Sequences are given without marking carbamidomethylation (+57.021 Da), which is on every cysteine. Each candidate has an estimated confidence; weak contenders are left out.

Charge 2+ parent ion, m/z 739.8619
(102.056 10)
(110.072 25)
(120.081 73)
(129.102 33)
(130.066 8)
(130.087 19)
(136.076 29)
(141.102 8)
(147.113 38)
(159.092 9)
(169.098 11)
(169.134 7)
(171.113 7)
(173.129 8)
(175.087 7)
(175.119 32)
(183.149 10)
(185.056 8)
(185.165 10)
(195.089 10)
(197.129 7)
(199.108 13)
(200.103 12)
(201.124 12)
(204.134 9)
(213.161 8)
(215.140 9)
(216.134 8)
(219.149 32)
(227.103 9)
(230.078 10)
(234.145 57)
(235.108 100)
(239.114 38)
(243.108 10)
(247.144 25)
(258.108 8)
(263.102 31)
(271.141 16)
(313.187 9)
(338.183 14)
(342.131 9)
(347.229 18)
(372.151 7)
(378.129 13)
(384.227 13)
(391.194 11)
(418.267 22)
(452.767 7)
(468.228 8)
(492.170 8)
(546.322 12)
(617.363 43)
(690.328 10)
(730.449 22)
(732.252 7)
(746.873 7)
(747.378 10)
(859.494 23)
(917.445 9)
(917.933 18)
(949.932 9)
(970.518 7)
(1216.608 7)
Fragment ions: 102.056 (immonium E) | 120.081 (immonium F) | 129.102 (y1-H2O) | 130.087 (y1-NH3) | 147.113 (y1) | 173.129 (int. IS-CO) | 200.103 (int. AQ) | 201.124 (int. IS) | 216.134 (y2-H2O) | 230.078 (int. DN) | 234.145 (y2) | 235.108 (a2) | 243.108 (int. NQ) | 258.108 (int. QE) | 263.102 (b2) | 271.141 (int. AQA) | 313.187 (int. IAQ) | 347.229 (y3) | 372.151 (int. NQE) | 378.129 (b3) | 384.227 (int. IAQA) | 418.267 (y4) | 492.170 (b4) | 546.322 (y5) | 617.363 (y6) | 730.449 (y7) | 732.252 (b6-NH3) | 859.494 (y8) | 970.518 (y9-NH3) | 1216.608 (y11)
First choice: DFDNQEIAQAISK (confident)
Elemental formula: C63H99N17O24
Monoisotopic mass: 1477.7049 Da
Precursor error: +2.9 ppm
Backbone bonds with an ion: 11 of 12
Protein match: Putative deoxyribose-phosphate aldolase (F09E5.3, Q19264)
Species: Caenorhabditis elegans

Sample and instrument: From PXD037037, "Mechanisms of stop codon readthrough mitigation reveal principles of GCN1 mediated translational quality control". Species in the dataset: Caenorhabditis elegans and Homo sapiens. Protein cleavage by trypsin. Fragmentation: HCD; instrument: Q Exactive HF.